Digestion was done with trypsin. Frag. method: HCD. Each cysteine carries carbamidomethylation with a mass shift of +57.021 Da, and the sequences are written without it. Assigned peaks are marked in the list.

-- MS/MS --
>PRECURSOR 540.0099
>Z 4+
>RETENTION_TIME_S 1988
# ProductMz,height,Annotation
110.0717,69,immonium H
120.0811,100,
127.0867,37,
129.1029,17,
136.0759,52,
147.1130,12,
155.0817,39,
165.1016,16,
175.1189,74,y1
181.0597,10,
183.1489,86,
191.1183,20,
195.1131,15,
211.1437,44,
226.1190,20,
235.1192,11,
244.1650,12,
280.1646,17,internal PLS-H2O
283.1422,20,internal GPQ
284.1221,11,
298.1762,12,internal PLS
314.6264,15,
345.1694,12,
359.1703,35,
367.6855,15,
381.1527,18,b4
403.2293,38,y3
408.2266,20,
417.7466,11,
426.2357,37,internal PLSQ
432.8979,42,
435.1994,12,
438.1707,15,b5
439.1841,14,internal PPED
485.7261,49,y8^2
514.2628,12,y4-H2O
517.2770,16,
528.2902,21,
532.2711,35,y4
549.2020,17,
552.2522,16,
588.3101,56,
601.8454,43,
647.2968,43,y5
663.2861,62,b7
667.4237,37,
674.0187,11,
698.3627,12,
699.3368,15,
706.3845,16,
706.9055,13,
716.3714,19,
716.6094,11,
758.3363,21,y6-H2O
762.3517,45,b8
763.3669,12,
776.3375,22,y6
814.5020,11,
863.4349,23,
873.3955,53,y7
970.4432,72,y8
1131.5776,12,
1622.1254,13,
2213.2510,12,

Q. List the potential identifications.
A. GGEHGPQVPLSQPPEDELDR [very strong, 99%]

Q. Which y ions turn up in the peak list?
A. y1, y3, y4, y5, y6, y7 and y8.